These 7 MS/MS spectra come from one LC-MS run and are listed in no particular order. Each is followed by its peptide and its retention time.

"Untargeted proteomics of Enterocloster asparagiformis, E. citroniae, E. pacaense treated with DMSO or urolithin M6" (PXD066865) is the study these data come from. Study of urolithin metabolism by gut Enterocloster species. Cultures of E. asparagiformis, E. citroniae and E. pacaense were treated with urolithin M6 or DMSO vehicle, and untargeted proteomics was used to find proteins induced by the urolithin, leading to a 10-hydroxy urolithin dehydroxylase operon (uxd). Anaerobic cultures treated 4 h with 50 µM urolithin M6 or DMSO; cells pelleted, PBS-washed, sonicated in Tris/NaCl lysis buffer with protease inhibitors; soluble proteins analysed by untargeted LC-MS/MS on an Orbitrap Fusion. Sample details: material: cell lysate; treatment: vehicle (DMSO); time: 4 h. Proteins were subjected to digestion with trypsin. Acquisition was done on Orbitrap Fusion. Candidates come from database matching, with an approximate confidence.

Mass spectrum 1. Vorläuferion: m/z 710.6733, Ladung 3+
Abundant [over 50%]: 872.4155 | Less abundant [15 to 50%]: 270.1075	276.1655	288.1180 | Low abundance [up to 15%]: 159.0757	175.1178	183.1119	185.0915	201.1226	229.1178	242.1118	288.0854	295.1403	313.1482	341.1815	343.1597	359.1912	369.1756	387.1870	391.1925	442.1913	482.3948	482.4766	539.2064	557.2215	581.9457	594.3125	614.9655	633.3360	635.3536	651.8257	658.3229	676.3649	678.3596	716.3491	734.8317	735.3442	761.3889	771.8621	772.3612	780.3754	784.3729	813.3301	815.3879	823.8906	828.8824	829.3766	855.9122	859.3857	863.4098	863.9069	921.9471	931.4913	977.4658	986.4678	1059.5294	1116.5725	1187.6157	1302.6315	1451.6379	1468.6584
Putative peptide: GTEVPSQEDAGQGIQNKDTR 0.99
Identified fragments: 159.08 = b2, 175.12 = y1, 185.09 = internal PS, 201.12 = internal EV-CO, 229.12 = internal EV, 270.11 = b3-H2O, 276.17 = y2, 288.12 = b3, 295.14 = internal PSQ-H2O, 313.15 = internal PSQ, 359.19 = a4, 369.18 = b4-H2O, 387.19 = b4, 391.19 = y3, 442.19 = internal PSQE, 557.22 = internal PSQED, 594.31 = y11++, 614.97 = y17+++, 633.34 = y5, 651.83 = y12++, 716.35 = y13++, 761.39 = y6, 771.86 = y14-NH3++, 772.36 = y14-NH3++ M+1, 780.38 = y14++, 815.39 = y15-NH3++, 823.89 = y15++, 863.41 = y16-H2O++, 863.91 = y16-NH3++, 872.42 = y16++, 921.95 = y17++, 931.49 = y8, 977.47 = y18-H2O++, 986.47 = y18++, 1116.57 = y10, 1187.62 = y11, 1302.63 = y12
RT: 48.4 min

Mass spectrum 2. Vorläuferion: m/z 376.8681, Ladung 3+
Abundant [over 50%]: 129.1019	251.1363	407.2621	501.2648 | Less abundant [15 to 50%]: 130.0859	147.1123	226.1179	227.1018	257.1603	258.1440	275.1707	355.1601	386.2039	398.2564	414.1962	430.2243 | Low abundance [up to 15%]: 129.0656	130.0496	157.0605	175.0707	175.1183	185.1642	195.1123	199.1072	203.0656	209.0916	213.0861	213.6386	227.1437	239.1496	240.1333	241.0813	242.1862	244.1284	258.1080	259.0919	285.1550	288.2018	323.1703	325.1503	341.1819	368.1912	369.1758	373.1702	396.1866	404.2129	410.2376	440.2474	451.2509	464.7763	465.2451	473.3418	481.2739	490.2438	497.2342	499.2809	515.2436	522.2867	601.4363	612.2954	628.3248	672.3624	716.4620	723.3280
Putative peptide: LKGAEEPEQK 0.99
Identified fragments: 129.10 = y1-H2O, 130.09 = y1-NH3, 147.11 = y1, 242.19 = b2, 251.14 = y4++, 257.16 = y2-H2O, 258.11 = internal GAE, 258.14 = y2-NH3, 275.17 = y2, 355.16 = internal PEQ, 386.20 = y3-H2O, 404.21 = y3, 481.27 = b5-H2O, 499.28 = b5, 501.26 = y4, 612.30 = y5-H2O, 628.32 = b6
RT: 23.8 min

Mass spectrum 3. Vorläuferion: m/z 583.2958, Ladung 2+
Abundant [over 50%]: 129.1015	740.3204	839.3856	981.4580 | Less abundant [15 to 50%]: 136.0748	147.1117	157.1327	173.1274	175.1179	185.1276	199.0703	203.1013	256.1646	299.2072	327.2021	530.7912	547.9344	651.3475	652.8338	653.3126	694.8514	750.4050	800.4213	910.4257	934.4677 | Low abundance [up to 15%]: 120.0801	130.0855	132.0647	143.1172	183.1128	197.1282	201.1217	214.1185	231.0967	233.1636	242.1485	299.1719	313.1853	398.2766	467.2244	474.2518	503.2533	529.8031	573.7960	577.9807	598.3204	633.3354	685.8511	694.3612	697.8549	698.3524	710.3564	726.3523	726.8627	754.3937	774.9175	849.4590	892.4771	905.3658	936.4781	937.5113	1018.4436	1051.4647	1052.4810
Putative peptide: LAAAVSADYER 0.99
Identified fragments: 136.07 = immonium Y, 157.13 = a2, 175.12 = y1, 185.13 = b2, 214.12 = internal AAA, 242.15 = internal AAV, 256.16 = b3, 299.21 = a4, 313.19 = internal AAAV, 327.20 = b4, 467.22 = y3, 740.32 = y6, 839.39 = y7, 910.43 = y8, 981.46 = y9
RT: 60.9 min

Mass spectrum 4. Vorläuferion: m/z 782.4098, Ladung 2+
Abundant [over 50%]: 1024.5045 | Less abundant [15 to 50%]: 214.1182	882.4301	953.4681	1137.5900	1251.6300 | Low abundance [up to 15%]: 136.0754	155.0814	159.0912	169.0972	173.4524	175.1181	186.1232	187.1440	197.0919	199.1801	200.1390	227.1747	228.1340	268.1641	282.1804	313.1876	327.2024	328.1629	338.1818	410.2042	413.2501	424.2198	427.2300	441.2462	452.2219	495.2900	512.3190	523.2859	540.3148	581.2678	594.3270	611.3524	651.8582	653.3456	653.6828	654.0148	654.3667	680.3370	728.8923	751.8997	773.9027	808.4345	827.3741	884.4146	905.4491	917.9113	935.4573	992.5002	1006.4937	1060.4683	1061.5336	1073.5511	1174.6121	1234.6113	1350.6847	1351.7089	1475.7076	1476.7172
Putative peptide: VNVNIAATTVENYR 0.99
Identified fragments: 136.08 = immonium Y, 175.12 = y1, 186.12 = a2, 197.09 = b2-NH3, 200.14 = internal NI-CO, 214.12 = b2, 228.13 = internal NI, 313.19 = b3, 327.20 = internal VNI, 328.16 = internal NVN, 338.18 = y2, 410.20 = b4-NH3, 427.23 = b4, 441.25 = internal NVNI, 452.22 = y3, 512.32 = a5, 523.29 = b5-NH3, 540.31 = b5, 581.27 = y4, 594.33 = b6-NH3, 611.35 = b6, 680.34 = y5, 773.90 = parent-NH3++, 882.43 = y7, 935.46 = y8-H2O, 953.47 = y8, 1006.49 = y9-H2O, 1024.50 = y9, 1137.59 = y10, 1234.61 = y11-NH3, 1251.63 = y11
RT: 91.0 min

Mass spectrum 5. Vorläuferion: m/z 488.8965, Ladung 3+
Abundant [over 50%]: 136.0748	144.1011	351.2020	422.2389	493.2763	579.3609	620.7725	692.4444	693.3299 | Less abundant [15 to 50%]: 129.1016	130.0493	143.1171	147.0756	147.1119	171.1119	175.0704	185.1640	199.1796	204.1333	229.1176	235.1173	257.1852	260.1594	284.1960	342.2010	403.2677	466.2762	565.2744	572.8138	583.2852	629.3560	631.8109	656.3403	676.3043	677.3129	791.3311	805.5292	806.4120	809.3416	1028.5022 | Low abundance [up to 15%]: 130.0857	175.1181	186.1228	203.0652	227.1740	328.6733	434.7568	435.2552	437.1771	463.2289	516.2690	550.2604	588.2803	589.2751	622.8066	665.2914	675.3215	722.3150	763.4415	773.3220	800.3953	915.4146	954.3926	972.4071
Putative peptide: DSPHLDGSYAAFGK 0.99
Identified fragments: 129.10 = y1-H2O, 130.09 = y1-NH3, 136.07 = immonium Y, 147.11 = y1, 175.07 = a2, 186.12 = y2-H2O, 203.07 = b2, 204.13 = y2, 229.12 = internal LD, 235.12 = internal PH, 328.67 = y6++, 351.20 = y3, 422.24 = y4, 437.18 = b4, 463.23 = internal PHLD, 493.28 = y5, 550.26 = b5, 583.29 = y11++, 622.81 = y12-H2O++, 631.81 = y12++, 656.34 = y6, 665.29 = b6, 675.32 = y13++, 722.32 = b7, 791.33 = b8-H2O, 800.40 = y8, 809.34 = b8, 915.41 = y9, 954.39 = b9-H2O, 972.41 = b9, 1028.50 = y10
RT: 78.0 min

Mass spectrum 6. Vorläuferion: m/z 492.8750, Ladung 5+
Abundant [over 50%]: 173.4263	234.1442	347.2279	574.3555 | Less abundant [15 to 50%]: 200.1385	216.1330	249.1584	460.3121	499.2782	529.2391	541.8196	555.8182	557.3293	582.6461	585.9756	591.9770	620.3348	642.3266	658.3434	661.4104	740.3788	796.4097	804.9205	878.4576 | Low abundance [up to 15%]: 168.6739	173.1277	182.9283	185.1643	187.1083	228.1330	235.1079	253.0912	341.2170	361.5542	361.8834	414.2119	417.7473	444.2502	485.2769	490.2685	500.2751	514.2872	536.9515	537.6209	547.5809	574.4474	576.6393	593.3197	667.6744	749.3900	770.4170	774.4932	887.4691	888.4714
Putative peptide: YIHDLKQVLEGKDFSINIISK 0.99
Identified fragments: 200.14 = internal QV-CO, 216.13 = y2-H2O, 228.13 = internal QV, 234.14 = y2, 235.11 = internal FS, 249.16 = a2, 253.09 = internal HD, 341.22 = internal QVL, 347.23 = y3, 414.21 = b3, 460.31 = y4, 490.27 = b8-H2O++, 499.28 = b8++, 529.24 = b4, 555.82 = b9++, 557.33 = y5-NH3, 574.36 = y5, 591.98 = b15+++, 620.33 = b10++, 642.33 = b5, 770.42 = b6, 878.46 = b15-H2O++, 887.47 = b15++
RT: 117.6 min

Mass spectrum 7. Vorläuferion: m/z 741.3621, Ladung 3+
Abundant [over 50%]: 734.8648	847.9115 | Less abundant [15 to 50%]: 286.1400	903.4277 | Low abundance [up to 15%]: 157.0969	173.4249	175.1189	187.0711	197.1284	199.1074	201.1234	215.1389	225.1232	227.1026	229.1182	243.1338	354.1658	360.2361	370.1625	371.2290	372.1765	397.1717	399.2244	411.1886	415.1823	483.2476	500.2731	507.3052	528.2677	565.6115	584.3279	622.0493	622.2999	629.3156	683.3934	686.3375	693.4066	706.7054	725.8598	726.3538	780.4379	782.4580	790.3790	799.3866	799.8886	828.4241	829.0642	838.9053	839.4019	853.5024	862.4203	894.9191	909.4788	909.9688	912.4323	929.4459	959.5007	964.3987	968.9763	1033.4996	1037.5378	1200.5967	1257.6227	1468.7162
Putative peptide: GVELEPEPNGYQESSVFGKR 0.99
Identified fragments: 157.10 = b2, 175.12 = y1, 199.11 = internal EP-CO, 201.12 = internal VE-CO, 215.14 = internal EL-CO, 225.12 = internal EL-H2O, 227.10 = internal EP, 229.12 = internal VE, 243.13 = internal EL, 286.14 = b3, 354.17 = internal ELE-H2O, 360.24 = y3, 371.23 = a4, 372.18 = internal ELE, 399.22 = b4, 500.27 = a5, 507.31 = y4, 528.27 = b5, 629.32 = y11++, 686.34 = y12++, 693.41 = y6, 725.86 = y13-H2O++, 726.35 = y13-NH3++, 734.86 = y13++, 780.44 = y7, 790.38 = y14-H2O++, 799.39 = y14++, 799.89 = y14++ M+1, 838.91 = y15-H2O++, 839.40 = y15-NH3++, 847.91 = y15++, 903.43 = y16-H2O++, 909.48 = y8, 912.43 = y16++, 968.98 = y17++, 1033.50 = y18++, 1037.54 = y9, 1200.60 = y10, 1257.62 = y11, 1468.72 = y13
RT: 88.1 min